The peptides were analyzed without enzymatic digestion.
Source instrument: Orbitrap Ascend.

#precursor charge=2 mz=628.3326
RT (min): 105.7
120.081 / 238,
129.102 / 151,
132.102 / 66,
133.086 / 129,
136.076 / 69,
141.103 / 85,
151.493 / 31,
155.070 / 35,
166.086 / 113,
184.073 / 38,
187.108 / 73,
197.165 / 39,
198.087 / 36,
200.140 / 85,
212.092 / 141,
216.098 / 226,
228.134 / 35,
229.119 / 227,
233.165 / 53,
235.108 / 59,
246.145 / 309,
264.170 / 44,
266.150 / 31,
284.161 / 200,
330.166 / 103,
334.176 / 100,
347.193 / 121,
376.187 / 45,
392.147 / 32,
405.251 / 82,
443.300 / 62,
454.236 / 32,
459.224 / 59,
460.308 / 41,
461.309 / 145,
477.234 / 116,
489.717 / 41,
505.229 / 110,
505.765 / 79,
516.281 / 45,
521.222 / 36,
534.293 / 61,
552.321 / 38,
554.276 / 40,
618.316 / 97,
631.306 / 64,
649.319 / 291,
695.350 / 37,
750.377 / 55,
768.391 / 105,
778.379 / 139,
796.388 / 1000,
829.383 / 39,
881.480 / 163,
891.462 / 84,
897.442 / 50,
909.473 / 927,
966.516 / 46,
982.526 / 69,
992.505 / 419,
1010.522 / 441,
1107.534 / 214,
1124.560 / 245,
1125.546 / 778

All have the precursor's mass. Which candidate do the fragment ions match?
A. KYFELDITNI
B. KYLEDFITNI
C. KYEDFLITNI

Answer: B

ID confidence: confident
Peak assignments: 120.081 = Imm-F | 132.102 = y1 | 136.076 = Imm-Y | 198.087 = int. TN-H2O | 216.098 = int. TN | 228.134 = y2-H2O | 229.119 = y2-NH3 | 246.145 = y2 | 264.170 = a2 | 330.166 = y3-NH3 | 347.193 = y3 | 376.187 = int. DFI | 392.147 = int. EDF | 405.251 = b3 | 477.234 = int. DFIT | 505.229 = int. LEDF | 505.765 = b8++ | 516.281 = b4-H2O | 521.222 = int. YLED | 534.293 = b4 | 554.276 = b9-NH3++ | 631.306 = b5-H2O | 649.319 = b5 | 768.391 = a6 | 778.379 = b6-H2O | 796.388 = b6 | 881.480 = a7 | 891.462 = b7-H2O | 909.473 = b7 | 982.526 = a8 | 992.505 = b8-H2O | 1010.522 = b8 | 1107.534 = b9-NH3 | 1124.560 = b9